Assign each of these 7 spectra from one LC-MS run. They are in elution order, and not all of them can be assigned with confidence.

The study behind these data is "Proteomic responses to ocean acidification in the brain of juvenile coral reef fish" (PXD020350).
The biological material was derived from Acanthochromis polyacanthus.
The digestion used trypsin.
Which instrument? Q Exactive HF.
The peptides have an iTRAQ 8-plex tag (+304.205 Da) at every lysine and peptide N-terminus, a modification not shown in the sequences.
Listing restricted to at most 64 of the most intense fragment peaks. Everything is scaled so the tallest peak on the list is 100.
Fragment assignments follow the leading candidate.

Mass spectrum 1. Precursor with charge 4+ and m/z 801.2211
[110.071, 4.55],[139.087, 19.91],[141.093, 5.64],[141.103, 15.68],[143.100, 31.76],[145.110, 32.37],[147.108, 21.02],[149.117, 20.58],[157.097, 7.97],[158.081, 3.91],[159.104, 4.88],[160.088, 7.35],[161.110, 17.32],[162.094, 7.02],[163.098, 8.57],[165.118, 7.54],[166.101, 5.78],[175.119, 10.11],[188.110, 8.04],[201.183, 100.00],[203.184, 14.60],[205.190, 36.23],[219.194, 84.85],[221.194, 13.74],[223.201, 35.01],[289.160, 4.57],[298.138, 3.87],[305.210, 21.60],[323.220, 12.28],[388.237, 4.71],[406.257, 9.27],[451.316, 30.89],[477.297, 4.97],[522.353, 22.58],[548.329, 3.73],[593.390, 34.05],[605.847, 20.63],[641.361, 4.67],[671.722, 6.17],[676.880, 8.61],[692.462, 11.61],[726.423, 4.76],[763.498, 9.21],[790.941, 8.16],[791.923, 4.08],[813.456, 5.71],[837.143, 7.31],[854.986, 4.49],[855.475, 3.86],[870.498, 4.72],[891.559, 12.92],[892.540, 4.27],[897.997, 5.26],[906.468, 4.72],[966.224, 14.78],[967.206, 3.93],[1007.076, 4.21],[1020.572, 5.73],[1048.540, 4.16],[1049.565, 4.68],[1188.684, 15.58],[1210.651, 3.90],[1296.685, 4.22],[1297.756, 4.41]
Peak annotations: 451.316: y1 +K; 522.353: y2 +A; 593.390: y3 +A; 692.462: y4 +V; 763.498: y5 +A; 891.559: y7 +GA; 1188.684: y10 +PAE; 406.257: b1 +T; 477.297: b2 +A; 548.329: b5^2+ +GKE; 605.847: b6^2+ +D; 641.361: b7^2+ +A; 676.880: b8^2+ +A; 726.423: b9^2+ +V; 790.941: b10^2+ +E; 1007.076: b11^2+ +K; 671.722: b11^3+; 813.456: b16^3+; 837.143: b17^3+ +A; 298.138: int(PAE); 305.210: whole tag
Plausible peptides:
1) TAGKEDAAVEKPAEGAAVAAK selected as M+1: very strong
PTMs: only the fixed ones; Share of listed intensity explained: 29%; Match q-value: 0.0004

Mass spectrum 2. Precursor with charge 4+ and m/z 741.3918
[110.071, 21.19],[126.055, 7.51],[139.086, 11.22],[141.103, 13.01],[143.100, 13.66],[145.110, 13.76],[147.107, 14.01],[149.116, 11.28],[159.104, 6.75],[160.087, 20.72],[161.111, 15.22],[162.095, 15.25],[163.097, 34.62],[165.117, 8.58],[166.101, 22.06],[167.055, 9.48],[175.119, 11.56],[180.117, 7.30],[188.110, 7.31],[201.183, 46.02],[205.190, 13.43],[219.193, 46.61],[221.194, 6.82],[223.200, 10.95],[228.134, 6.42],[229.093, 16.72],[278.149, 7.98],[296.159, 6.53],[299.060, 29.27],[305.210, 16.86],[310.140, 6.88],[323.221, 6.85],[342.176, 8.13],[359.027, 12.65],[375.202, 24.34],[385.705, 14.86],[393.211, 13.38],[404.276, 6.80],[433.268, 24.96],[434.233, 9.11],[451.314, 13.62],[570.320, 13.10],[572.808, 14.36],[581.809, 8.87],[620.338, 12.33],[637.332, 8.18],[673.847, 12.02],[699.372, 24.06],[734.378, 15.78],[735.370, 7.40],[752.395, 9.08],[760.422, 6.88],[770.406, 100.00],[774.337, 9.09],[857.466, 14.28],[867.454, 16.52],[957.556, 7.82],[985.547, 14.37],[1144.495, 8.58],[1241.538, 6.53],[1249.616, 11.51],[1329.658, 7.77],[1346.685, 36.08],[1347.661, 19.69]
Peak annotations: 1249.616: y9; 1346.685: y10 +P; 673.847: y10^2+; 433.268: b1 +Q; 570.320: b2 +H; 699.372: b3 +E; 770.406: b4 +A; 385.705: b4^2+; 867.454: b5 +P; 434.233: b5^2+; 581.809: b8^2+ +PPT; 752.395: b11^2+ +INN; 857.466: b13^2+ +LP; 1329.658: y10-NH3; 572.808: b8-H2O^2+; 278.149: int(PPT-H2O); 296.159: int(PPT); 310.140: int(PPD); 342.176: int(INN); 393.211: int(PPPT); 620.338: int(PPPTIN); 110.071: Imm-H; 305.210: whole tag
Plausible peptides:
1) QHEAPPPTINNLPPDKN[Deamidated]GTNQA: moderate
2) QHEAPPPTINNLPPDKNGTN[Deamidated]QA: very weak
3) QHEAPPPTINNLPPDKNGTNQ[Deamidated]A: very weak

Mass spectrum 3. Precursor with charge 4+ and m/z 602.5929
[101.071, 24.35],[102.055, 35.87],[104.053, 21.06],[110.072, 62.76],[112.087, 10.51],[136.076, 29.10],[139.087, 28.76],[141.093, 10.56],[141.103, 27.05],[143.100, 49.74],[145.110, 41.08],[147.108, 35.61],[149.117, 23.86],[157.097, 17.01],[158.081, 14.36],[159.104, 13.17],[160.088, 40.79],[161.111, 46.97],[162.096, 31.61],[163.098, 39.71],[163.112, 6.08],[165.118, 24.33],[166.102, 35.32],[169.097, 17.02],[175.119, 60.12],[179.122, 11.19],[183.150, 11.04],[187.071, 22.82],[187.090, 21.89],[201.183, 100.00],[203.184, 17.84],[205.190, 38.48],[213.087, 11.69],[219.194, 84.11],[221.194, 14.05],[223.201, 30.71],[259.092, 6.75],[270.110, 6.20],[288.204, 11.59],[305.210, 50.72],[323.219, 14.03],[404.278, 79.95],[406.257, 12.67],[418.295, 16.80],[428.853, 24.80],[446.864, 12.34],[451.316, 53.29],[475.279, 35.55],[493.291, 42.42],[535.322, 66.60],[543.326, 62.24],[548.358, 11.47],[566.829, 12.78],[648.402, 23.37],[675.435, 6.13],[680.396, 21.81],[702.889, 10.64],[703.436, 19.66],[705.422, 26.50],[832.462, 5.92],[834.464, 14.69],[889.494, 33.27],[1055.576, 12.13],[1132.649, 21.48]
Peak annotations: 175.119: y1 +R; 1132.649: y7; 566.829: y7^2+; 702.889: y10^2+ +SGQ; 406.257: b1 +T; 493.291: b2 +S; 703.436: b4 +PI; 832.462: b5 +E; 889.494: b6 +G; 475.279: b2-H2O; 675.435: a4; 101.071: Imm-Q; 102.055: Imm-E; 112.087: Imm-R-NH3; 305.210: whole tag
Plausible peptides:
1) TSPIEGLSGQPADIEKR selected as M+1: strong
PTMs: only the fixed ones; Share of listed intensity explained: 21%; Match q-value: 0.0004

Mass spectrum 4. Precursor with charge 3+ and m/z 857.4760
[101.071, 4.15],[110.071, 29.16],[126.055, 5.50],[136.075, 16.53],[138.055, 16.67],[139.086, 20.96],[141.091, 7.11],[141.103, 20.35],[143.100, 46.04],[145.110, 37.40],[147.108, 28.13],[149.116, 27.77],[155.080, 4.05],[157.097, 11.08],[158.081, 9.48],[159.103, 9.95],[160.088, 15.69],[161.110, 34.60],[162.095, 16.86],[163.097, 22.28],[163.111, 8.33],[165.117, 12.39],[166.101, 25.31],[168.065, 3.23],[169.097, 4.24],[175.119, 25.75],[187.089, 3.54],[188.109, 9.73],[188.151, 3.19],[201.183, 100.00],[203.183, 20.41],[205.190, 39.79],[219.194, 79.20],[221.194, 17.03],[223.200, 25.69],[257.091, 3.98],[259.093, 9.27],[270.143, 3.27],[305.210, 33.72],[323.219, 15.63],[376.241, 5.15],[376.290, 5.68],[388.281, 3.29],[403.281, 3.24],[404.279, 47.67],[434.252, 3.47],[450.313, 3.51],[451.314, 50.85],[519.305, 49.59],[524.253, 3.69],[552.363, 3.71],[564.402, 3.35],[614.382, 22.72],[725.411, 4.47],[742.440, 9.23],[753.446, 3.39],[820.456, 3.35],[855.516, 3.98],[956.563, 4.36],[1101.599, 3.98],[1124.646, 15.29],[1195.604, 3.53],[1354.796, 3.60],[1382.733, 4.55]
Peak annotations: 451.314: y1 +K; 614.382: y2 +Y; 742.440: y3 +Q; 855.516: y4 +L; 956.563: y5 +T; 1124.646: y7 +PA; 404.279: b1 +V; 519.305: b2 +N[Deamidated]; 725.411: y3-NH3; 270.143: int(PAT); 101.071: Imm-Q; 136.075: Imm-Y; 305.210: whole tag
Plausible peptides:
1) VN[Deamidated]GRPLEM[Oxidation]VEPATLQYK: moderate

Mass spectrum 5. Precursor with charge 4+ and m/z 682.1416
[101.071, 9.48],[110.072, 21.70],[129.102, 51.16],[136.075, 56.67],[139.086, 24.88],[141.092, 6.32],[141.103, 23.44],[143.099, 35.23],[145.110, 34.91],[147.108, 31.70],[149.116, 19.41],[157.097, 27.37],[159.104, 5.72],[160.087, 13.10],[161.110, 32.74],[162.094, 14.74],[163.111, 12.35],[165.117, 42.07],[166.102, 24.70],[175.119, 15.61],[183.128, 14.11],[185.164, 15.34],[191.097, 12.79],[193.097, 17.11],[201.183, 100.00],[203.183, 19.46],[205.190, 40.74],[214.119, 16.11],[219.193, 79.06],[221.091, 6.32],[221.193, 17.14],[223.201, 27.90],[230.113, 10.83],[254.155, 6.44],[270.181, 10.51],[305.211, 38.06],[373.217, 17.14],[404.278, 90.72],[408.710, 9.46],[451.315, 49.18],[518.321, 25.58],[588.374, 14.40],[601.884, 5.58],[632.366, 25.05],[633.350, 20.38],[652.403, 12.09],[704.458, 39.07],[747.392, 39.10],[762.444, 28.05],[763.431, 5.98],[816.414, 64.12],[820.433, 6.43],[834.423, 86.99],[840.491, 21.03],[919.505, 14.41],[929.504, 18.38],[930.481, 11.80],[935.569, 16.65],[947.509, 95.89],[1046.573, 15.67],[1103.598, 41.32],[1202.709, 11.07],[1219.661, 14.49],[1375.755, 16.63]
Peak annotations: 451.315: y1 +K; 704.458: y4 +PGV; 601.884: y8^2+; 652.403: y9^2+ +T; 762.444: y11^2+ +GY; 840.491: y13^2+ +GV; 404.278: b1 +V; 518.321: b2 +N; 632.366: b3 +N; 747.392: b4 +N[Deamidated]; 834.423: b5 +S; 947.509: b6 +L; 1046.573: b7 +V; 1103.598: b8 +G; 816.414: b5-H2O; 929.504: b6-H2O; 930.481: b6-NH3; 129.102: int(VG-CO); 157.097: int(VG); 193.097: int(GY-CO); 214.119: int(GVG); 221.091: int(GY); 230.113: int(TQ); 270.181: int(LVG); 101.071: Imm-Q; 136.075: Imm-Y; 305.211: whole tag
Plausible peptides:
1) VNNN[Deamidated]SLVGVGYTQTLRPGVK: weak
2) VNN[Deamidated]NSLVGVGYTQTLRPGVK: weak

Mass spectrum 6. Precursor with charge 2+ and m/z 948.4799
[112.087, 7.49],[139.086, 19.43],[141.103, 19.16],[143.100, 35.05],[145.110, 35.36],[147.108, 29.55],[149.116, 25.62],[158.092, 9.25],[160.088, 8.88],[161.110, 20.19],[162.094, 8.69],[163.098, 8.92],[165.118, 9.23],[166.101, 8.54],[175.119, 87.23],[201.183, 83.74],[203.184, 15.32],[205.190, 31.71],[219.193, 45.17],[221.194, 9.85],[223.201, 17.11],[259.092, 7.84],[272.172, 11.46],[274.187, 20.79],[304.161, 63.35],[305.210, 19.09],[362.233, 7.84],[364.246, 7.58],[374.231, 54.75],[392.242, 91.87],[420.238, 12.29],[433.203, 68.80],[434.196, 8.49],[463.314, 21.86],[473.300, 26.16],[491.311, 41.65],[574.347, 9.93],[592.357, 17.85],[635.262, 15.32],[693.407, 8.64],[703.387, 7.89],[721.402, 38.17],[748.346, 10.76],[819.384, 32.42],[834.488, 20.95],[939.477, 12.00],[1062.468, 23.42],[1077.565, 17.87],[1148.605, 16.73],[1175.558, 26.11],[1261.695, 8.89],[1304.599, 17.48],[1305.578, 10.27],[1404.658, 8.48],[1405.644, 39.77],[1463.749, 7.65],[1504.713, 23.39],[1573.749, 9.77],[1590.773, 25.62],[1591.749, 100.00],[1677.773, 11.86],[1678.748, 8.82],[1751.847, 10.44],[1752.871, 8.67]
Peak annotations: 175.119: y1 +R; 304.161: y2 +E; 433.203: y3 +E; 635.262: y5 +SN[Deamidated]; 748.346: y6 +L; 819.384: y7 +A; 1062.468: y9 +NE; 1175.558: y10 +L; 1304.599: y11 +E; 1405.644: y12 +T; 1504.713: y13 +V; 392.242: b1 +S; 491.311: b2 +V; 592.357: b3 +T; 721.402: b4 +E; 834.488: b5 +L; 1077.565: b7 +NE; 1148.605: b8 +A; 1261.695: b9 +L; 1463.749: b11 +SN[Deamidated]; 158.092: y1-NH3; 473.300: b2-H2O; 574.347: b3-H2O; 703.387: b4-H2O; 364.246: a1; 463.314: a2; 693.407: a4; 939.477: parent-H2O^2+; 259.092: int(EE); 112.087: Imm-R-NH3; 305.210: whole tag
Plausible peptides:
1) SVTELNEALSN[Deamidated]EER: very strong
PTMs: deamidation on N11; Error: +1.4 ppm; Share of listed intensity explained: 52%; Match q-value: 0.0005

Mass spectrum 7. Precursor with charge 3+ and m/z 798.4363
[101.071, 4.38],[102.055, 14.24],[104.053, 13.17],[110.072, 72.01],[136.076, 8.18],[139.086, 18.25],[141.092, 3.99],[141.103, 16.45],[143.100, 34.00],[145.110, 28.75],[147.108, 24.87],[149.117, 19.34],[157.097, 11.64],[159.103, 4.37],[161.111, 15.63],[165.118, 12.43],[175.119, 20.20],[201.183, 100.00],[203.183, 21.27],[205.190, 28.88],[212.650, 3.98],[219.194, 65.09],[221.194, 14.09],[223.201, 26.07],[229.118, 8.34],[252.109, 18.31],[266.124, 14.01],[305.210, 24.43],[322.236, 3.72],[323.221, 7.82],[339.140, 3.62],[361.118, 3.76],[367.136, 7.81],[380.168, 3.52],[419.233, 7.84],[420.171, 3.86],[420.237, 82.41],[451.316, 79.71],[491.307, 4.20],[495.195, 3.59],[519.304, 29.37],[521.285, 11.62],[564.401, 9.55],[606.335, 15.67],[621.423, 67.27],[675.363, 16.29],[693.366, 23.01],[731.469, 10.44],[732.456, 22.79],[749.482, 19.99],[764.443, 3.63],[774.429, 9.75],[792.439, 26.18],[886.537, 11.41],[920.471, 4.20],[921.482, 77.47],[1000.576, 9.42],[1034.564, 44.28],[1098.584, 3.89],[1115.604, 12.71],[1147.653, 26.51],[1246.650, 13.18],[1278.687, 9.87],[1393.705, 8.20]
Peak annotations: 451.316: y1 +K; 564.401: y2 +I; 621.423: y3 +G; 749.482: y4 +Q; 886.537: y5 +H; 1000.576: y6 +N; 1115.604: y7 +N[Deamidated]; 1246.650: y8 +M; 420.237: b1 +D; 519.304: b2 +V; 606.335: b3 +S; 693.366: b4 +S; 792.439: b5 +V; 921.482: b6 +E; 1034.564: b7 +L; 1147.653: b8 +L; 1278.687: b9 +M; 1393.705: b10 +N[Deamidated]; 731.469: y4-H2O; 732.456: y4-NH3; 1098.584: y7-NH3; 675.363: b4-H2O; 774.429: b5-H2O; 491.307: a2; 764.443: a5; 229.118: int(VE); 252.109: int(NH); 266.124: int(HQ); 361.118: int(MN[Deamidated]N); 367.136: int(N[Deamidated]NH); 380.168: int(NHQ); 495.195: int(N[Deamidated]NHQ); 101.071: Imm-Q; 102.055: Imm-E; 104.053: Imm-M; 110.072: Imm-H; 305.210: whole tag
Plausible peptides:
1) DVSSVELLMN[Deamidated]NHQGIK: very strong
PTMs: deamidation on N10; Error: -0.5 ppm; Share of listed intensity explained: 61%; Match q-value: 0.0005